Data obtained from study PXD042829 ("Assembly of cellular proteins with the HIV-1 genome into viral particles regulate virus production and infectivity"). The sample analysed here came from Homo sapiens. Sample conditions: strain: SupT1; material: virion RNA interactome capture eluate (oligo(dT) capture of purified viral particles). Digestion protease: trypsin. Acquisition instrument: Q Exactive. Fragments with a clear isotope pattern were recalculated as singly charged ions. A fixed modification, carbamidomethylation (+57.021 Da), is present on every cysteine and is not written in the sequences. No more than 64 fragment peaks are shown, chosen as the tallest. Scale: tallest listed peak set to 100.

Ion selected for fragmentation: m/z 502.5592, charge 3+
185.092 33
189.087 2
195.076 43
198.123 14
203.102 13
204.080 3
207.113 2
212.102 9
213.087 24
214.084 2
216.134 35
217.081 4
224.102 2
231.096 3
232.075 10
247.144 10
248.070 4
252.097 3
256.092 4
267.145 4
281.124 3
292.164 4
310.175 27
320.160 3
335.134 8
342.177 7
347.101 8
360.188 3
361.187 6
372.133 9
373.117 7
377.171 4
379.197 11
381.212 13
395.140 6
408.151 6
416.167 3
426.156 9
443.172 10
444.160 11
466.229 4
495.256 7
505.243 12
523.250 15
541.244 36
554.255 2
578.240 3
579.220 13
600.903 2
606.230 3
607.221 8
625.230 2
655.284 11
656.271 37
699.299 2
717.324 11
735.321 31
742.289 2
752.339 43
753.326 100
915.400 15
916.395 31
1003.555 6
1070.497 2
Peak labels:
198.123  internal SK-H2O
203.102  a2
204.080  internal CA-CO
213.087  b2-H2O
216.134  internal SK
231.096  b2
232.075  internal CA
292.164  y2-H2O
310.175  y2
347.101  internal N(deam)CA
360.188  internal GSSK
361.187  internal SKY-H2O
373.117  internal PN(deam)C
377.171  b7++
379.197  internal SKY
381.212  y3
395.140  internal CAY
466.229  internal SSKY
541.244  y4
607.221  internal PN(deam)CAY
656.271  y5
735.321  b7-H2O
753.326  y6
916.395  y7
Peptide matches:
1) ETGSSKYPN(deam)CAYK (85%)
2) ETGSSKYPNCAYK selected as M+1 (5%)
Mods: deamidation on N9
Calculated monoisotopic mass: 1504.6504 Da
Cleavages seen: 7 of 12
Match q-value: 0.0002
Taxon: Bos taurus
Measured neutral mass: 1504.656 Da
Stretches of unproven order: E1-T2, G3-K6, Y12-K13